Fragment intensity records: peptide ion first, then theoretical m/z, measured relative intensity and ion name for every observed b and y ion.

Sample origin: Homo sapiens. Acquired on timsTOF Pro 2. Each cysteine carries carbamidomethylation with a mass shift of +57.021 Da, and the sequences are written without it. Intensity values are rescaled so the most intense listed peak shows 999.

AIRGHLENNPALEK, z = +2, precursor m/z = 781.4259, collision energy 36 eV
341.230=680 b3;389.239=604 y3;557.329=428 y5;648.394=814 b6;777.437=739 b7;785.415=898 y7;891.480=999 b8;914.458=596 y8
1005.522=596 b9;1173.612=479 b11;1286.696=672 b12

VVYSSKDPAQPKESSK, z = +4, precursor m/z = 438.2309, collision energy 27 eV
338.187=239 y6^2;450.219=388 y4;486.261=790 y9^2;543.775=686 y10^2;578.314=393 y5;607.822=418 y11^2;651.338=502 y12^2;675.367=482 y6
694.854=999 y13^2;776.386=55 y14^2;874.463=189 y8;971.516=308 y9;1086.543=398 y10

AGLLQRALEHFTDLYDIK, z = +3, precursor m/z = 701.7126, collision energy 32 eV
260.197=799 y2;375.224=473 y3;545.312=999 b10^2;576.290=334 y9^2;618.846=370 b11^2;651.371=281 y5;669.370=415 b12^2;710.431=330 b7
726.883=620 b13^2;766.398=598 y6;783.425=464 b14^2;823.515=388 b8;864.957=303 b15^2;867.446=303 y7;922.471=660 b16^2;931.494=343 y15^2
952.557=571 b9;979.013=932 b17^2;1014.514=361 y8

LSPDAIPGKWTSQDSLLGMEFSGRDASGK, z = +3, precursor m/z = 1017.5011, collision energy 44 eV
597.324=164 b6;690.353=999 y7;993.465=70 y19^2;1086.505=718 y20^2;1209.586=70 b23^2;1227.589=601 y23^2;1241.558=523 y12;1284.132=702 y24^2
1354.642=640 y13;1425.690=656 y27^2